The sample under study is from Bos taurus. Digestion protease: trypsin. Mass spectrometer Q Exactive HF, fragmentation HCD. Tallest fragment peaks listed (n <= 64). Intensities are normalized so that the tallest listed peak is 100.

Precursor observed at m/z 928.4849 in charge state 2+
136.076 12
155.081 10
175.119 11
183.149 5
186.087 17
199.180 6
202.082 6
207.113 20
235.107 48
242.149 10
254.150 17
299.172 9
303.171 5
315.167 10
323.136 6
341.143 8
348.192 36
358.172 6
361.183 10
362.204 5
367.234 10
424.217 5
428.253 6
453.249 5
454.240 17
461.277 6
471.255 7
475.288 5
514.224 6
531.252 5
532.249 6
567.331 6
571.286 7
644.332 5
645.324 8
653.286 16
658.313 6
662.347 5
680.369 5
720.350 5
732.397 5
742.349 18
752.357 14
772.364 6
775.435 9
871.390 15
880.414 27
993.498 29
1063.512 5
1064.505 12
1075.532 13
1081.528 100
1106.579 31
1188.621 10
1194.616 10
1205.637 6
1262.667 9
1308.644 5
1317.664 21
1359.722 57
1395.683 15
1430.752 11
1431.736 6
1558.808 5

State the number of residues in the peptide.
16 residues.

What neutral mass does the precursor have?
Applying (m/z − 1.00728) × 2 yields 1854.955 Da.

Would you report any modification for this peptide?
None.

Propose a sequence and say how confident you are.
AYLLSNIPIEGNFNYK
Confidence in the match: 0.99

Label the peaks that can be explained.
y_3 (424.217) | y_4 (571.286) | y_6 (742.349) | y_7 (871.390) | y_9 (1081.528) | y_10 (1194.616) | y_11 (1308.644) | y_12 (1395.683) | b_2 (235.107) | b_3 (348.192) | b_4 (461.277) | b_6 (662.347) | b_7 (775.435) | y_9-18 (1063.512) | y_9-17 (1064.505) | b_6-18 (644.332) | b_6-17 (645.324) | a_2 (207.113) | internal-SN (202.082) | internal-LSN (315.167) | internal-PIEGNF (658.313) | imm(Y) (136.076)

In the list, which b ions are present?
b2, b3, b4, b6 and b7.

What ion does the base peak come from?
m/z 1081.528 is y_9: the last 9 residues (PIEGNFNYK), charge 1+.

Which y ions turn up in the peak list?
y3, y4, y6, y7, y9, y10, y11 and y12.